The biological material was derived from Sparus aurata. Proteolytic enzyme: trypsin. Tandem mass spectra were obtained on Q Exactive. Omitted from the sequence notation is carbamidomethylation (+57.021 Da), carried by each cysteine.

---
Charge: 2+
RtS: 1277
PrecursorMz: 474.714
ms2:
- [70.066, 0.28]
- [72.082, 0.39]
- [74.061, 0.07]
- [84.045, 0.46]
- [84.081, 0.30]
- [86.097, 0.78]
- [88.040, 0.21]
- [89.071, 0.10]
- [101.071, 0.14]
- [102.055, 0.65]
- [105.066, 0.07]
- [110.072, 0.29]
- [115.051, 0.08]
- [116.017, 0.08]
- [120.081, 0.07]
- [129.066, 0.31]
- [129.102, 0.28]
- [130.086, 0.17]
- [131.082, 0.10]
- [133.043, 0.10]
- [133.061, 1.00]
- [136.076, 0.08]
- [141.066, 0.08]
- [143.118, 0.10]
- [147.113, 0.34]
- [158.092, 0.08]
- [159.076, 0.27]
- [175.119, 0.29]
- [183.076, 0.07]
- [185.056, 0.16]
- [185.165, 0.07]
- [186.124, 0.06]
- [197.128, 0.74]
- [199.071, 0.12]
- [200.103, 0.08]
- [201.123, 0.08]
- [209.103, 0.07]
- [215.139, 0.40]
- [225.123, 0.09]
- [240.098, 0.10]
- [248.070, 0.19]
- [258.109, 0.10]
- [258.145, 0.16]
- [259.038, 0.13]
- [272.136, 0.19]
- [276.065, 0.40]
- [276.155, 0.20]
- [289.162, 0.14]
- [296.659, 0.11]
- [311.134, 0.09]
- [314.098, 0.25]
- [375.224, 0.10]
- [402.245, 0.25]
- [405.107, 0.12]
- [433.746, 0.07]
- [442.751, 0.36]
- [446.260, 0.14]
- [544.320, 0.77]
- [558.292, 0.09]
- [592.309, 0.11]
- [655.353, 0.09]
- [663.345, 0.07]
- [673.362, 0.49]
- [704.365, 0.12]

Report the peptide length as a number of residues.
It has 8 residues.

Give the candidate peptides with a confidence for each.
DCEAAINR [0.99]

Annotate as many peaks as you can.
175.12 (y1 +R) | 289.16 (y2 +N) | 402.25 (y3 +I) | 544.32 (y5 +AA) | 673.36 (y6 +E) | 276.07 (b2 +DC) | 405.11 (b3 +E) | 158.09 (y1-NH3) | 272.14 (y2-NH3) | 655.35 (y6-H2O) | 88.04 (a1) | 248.07 (a2) | 84.05 (immonium E-H2O) | 86.10 (immonium L/I) | 102.06 (immonium E) | 133.04 (immonium C(cam))